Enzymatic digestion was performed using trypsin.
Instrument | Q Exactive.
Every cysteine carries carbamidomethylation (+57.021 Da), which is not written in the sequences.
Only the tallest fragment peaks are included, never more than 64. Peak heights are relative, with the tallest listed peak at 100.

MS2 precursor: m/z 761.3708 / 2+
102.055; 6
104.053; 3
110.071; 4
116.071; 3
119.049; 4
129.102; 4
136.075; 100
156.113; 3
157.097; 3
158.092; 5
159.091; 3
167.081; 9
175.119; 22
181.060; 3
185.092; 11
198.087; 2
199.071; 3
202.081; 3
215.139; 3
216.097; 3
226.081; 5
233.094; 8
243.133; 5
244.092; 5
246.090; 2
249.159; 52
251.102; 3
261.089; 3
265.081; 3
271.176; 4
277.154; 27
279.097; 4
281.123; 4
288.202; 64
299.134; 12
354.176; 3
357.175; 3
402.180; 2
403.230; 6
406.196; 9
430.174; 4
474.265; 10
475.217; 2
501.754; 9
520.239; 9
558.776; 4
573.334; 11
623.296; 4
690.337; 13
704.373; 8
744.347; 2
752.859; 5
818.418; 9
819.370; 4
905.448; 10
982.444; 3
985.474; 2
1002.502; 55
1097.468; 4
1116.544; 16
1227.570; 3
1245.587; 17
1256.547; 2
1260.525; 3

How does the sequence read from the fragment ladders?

The precursor has m/z 761.3708 and charge 2+, which gives a neutral mass of 1520.727 Da.

y series | from C-terminus | start H2O + H+ (19.018):
y1 175.119: +156.101 = R
y2 288.202: +113.083 = L/I
y3 403.230: +115.028 = D
y4 474.265: +71.035 = A
y5 573.334: +99.069 = V
y6 704.373: +131.039 = M
y7 818.418: +114.045 = N
y8 905.448: +87.030 = S
y9 1002.502: +97.054 = P
y10 1116.544: +114.042 = N
y11 1245.587: +129.043 = E
The whole peptide (MH+) lies 276.15 above the last y ion, matching a gap (could be L/I + Y, in either order)

b series, read from the N-terminus, starting from a proton (1.007):
b2 277.154: +276.147 = a gap (could be L/I + Y, in either order)
b3 406.196: +129.042 = E
b4 520.239: +114.043 = N

Result: [276.147]ENPSNMVADLR, incomplete where a mass is shown. Read L as L or I.

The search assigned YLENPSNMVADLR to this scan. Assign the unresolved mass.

YL accounts for the 276.147 gap (calc. 276.147).
The whole peptide comes to 1520.729 Da, against 1520.727 measured.

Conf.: very high
Fragment ions:
mz,ion
102.06,Imm-E
104.05,Imm-M
136.08,Imm-Y
157.10,internal PS-CO
158.09,y1-NH3
167.08,internal PS-H2O
175.12,y1
185.09,internal PS
202.08,internal SN
215.14,internal LE-CO
216.10,internal EN-CO
226.08,internal EN-H2O
243.13,internal LE
244.09,internal EN
246.09,internal NM
249.16,a2
271.18,y2-NH3
277.15,b2
281.12,internal NPS-H2O
288.20,y2
299.13,internal NPS
357.18,internal LEN
403.23,y3
406.20,b3
430.17,internal PSNM
474.27,y4
501.75,y9^2
520.24,b4
558.78,y10^2
573.33,y5
623.30,y11^2
704.37,y6
752.86,prec-NH3^2
818.42,y7
905.45,y8
985.47,y9-NH3
1002.50,y9
1116.54,y10
1227.57,y11-H2O
1245.59,y11